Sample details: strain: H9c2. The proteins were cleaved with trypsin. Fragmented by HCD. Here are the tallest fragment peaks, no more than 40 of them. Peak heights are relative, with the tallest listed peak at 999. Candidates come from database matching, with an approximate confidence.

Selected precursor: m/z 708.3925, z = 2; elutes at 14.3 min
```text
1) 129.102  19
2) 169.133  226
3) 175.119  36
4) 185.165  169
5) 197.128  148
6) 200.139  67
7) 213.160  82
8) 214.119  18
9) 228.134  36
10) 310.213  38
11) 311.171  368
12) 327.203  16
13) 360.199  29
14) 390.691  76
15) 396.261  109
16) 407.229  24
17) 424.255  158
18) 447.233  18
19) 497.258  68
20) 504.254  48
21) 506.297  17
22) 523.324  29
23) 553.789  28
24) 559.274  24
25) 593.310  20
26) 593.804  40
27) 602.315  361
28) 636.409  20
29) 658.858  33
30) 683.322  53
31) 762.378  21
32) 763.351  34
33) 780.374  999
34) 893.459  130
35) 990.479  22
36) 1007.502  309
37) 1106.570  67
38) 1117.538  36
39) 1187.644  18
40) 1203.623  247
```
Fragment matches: y1 +R at 175.119, y3 +GQ at 360.199, y4 +H at 497.258, y6 +GE at 683.322, y7 +P at 780.374, y7^2 at 390.691, y8 +L at 893.459, y8^2 at 447.233, y9 +N at 1007.502, y9^2 at 504.254, y10 +V at 1106.570, y10^2 at 553.789, y11 +P at 1203.623, y11^2 at 602.315, y12^2 +L at 658.858, b2 +VL at 213.160, b3 +P at 310.213, b5 +VN at 523.324, b6 +L at 636.409, y7-NH3 at 763.351, y9-NH3 at 990.479, y11-H2O^2 at 593.310, y11-NH3^2 at 593.804, b5-NH3 at 506.297, a2 at 185.165, int PV-CO at 169.133, int PV at 197.128, int NL-CO at 200.139, int VN at 214.119, int NL at 228.134, int PVN at 311.171, int VNL at 327.203, int LPVN at 424.255
Call: VLPVNLPGEHGQR (50%); alternatively VIPVNLPGEHGQR (50%)
I/L variants: identical fragment masses.
Neutral mass: 1414.770 Da